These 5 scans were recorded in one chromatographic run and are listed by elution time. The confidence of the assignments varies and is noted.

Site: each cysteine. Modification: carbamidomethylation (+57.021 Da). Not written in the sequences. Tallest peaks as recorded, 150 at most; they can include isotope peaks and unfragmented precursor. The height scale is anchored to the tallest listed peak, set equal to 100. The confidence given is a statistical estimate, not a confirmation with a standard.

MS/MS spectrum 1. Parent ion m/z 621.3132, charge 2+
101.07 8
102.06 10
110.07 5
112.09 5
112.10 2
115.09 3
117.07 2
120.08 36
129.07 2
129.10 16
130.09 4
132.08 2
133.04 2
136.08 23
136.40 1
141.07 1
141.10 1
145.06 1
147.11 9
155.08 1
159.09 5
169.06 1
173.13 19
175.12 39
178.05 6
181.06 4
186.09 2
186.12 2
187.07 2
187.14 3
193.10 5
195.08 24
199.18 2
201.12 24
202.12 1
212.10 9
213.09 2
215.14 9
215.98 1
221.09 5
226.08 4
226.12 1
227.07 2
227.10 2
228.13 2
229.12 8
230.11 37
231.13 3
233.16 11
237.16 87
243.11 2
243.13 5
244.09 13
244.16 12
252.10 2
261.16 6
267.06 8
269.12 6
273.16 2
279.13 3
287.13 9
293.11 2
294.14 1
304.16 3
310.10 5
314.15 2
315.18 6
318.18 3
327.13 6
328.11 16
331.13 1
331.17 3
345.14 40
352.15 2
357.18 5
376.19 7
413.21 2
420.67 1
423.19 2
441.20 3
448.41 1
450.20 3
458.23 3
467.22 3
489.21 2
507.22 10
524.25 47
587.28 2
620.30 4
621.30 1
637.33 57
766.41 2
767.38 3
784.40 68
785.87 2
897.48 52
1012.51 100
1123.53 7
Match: TQDLFIGYER - firm
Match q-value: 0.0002
Observed mass: 1240.612 Da
Peak annotations:
  175.12 y1 +R
  304.16 y2 +E
  467.22 y3 +Y
  524.25 y4 +G
  637.33 y5 +I
  784.40 y6 +F
  897.48 y7 +L
  1012.51 y8 +D
  230.11 b2 +TQ
  345.14 b3 +D
  458.23 b4 +L
  287.13 y2-17
  450.20 y3-17
  507.22 y4-17
  767.38 y6-17
  212.10 b2-18
  213.09 b2-17
  327.13 b3-18
  328.11 b3-17
  441.20 b4-17
  587.28 b5-18
  202.12 a2
  193.10 GY-28 internal
  201.12 DL-28 internal
  221.09 GY internal
  229.12 DL internal
  233.16 LF-28 internal
  244.09 QD internal
  261.16 LF internal
  293.11 YE internal
  318.18 FIG internal
  357.18 QDL internal
  376.19 DLF internal
  101.07 immonium Q
  102.06 immonium E
  112.09 immonium R-17
  120.08 immonium F
  136.08 immonium Y

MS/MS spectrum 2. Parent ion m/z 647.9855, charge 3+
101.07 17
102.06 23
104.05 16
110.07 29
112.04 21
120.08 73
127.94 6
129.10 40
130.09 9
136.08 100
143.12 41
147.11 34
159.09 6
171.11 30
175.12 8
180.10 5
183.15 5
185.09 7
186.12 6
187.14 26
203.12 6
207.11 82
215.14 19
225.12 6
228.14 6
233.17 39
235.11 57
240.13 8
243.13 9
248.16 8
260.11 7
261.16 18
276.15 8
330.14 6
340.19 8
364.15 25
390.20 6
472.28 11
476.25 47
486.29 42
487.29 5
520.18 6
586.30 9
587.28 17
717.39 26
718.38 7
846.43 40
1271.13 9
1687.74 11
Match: AYELFMQNVELQGGNTK - good
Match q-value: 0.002
Observed mass: 1940.935 Da
Peak annotations:
  147.11 y1 +K
  248.16 y2 +T
  476.25 y5 +GGN
  717.39 y7 +LQ
  846.43 y8 +E
  235.11 b2 +AY
  364.15 b3 +E
  129.10 y1-18
  130.09 y1-17
  586.30 y6-18
  587.28 y6-17
  207.11 a2
  215.14 EL-28 internal
  225.12 EL-18 internal
  233.17 LF-28 internal
  243.13 EL internal
  260.11 MQ internal
  261.16 LF internal
  330.14 GGNT internal
  390.20 ELF internal
  101.07 immonium Q
  102.06 immonium E
  104.05 immonium M
  120.08 immonium F
  136.08 immonium Y

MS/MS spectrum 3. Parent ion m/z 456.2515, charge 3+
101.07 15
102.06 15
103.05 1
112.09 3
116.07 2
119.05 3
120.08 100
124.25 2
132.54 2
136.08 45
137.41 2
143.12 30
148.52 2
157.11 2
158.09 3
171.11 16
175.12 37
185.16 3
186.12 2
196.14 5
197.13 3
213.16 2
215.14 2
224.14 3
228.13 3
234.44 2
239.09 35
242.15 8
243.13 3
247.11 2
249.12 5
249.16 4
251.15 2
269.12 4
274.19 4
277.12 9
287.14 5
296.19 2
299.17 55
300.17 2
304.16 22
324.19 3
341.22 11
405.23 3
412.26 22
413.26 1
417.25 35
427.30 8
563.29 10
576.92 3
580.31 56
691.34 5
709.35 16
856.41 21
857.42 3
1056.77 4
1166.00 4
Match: AVQLVFEYLER - firm
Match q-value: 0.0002
Observed mass: 1365.733 Da
Peak annotations:
  175.12 y1 +R
  304.16 y2 +E
  417.25 y3 +L
  580.31 y4 +Y
  709.35 y5 +E
  856.41 y6 +F
  171.11 b2 +AV
  299.17 b3 +Q
  412.26 b4 +L
  157.11 y1-18
  158.09 y1-17
  287.14 y2-17
  691.34 y5-18
  143.12 a2
  185.16 LV-28 internal
  213.16 LV internal
  215.14 LE-28 internal
  228.13 VQ internal
  242.15 QL internal
  243.13 LE internal
  249.12 FE-28 internal
  277.12 FE internal
  341.22 VQL internal
  101.07 immonium Q
  102.06 immonium E
  112.09 immonium R-17
  120.08 immonium F
  136.08 immonium Y
  300.17 b3+i
  413.26 b4+i
  857.42 y6+i

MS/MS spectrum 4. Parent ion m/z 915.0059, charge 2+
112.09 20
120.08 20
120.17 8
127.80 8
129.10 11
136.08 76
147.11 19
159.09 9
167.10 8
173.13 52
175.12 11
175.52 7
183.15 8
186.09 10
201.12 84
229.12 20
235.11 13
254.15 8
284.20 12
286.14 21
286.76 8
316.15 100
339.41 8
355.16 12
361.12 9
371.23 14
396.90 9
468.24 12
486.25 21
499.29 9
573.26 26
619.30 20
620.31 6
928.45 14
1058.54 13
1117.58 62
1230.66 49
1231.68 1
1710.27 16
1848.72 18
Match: SIDIGILTANIVNAATDK - good
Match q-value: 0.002
Observed mass: 1827.997 Da
Peak annotations:
  147.11 y1 +K
  619.30 y6
  1117.58 y11
  1230.66 y12 +L
  201.12 b2 +SI
  316.15 b3 +D
  486.25 b5 +IG
  129.10 y1-18
  928.45 y9-17
  468.24 b5-18
  173.13 a2
  186.09 AN internal
  229.12 ID internal
  284.20 IGI internal
  286.14 DIG internal
  620.31 y6+i
  1231.68 y12+i

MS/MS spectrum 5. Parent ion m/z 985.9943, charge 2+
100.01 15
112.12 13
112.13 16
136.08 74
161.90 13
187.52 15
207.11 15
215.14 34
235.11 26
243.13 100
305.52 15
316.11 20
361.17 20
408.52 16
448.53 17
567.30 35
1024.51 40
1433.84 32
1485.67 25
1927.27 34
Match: IEYAEDLITDIQCFIK - tentative
Observed mass: 1969.974 Da
Peak annotations:
  567.30 y4
  1024.51 y8
  243.13 b2 +IE
  215.14 a2
  207.11 YA-28 internal
  235.11 YA internal
  316.11 AED internal
  136.08 immonium Y

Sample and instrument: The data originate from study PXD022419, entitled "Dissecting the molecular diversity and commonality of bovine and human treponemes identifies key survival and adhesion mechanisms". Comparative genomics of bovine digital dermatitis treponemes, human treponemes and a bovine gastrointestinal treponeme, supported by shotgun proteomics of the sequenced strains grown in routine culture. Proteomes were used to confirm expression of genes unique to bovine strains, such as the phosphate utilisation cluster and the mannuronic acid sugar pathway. Recorded for this sample: organism: Treponema pedis; material: cell pellet. The proteins had been digested by trypsin. Measurements were performed with Q Exactive as the instrument.